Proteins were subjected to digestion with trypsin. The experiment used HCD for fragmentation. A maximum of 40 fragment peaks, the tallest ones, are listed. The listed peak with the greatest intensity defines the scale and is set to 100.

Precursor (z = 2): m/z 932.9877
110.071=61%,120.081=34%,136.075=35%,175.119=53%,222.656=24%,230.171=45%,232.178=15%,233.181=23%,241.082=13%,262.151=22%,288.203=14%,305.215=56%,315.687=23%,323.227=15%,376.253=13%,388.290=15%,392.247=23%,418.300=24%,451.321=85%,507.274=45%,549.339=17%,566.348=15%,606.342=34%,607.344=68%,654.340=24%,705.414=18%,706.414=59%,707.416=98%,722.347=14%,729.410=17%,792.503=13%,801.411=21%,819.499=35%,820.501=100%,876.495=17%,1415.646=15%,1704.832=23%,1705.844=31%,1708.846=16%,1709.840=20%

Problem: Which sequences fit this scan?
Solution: [TMTpro]-SDFFTSFYDK[TMTpro] - secure

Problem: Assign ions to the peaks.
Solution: 120.08: immonium F, 136.08: immonium Y, 305.22: whole tag, 392.25: b1+, 451.32: y1+, 507.27: b2+, 566.35: y2+, 654.34: b3+, 729.41: y3+, 801.41: b4+

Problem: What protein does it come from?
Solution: Poly(A) polymerase alpha (PAPOLA, P51003), residues 127 to 136.

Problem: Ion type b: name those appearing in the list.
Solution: b1, b2, b3 and b4.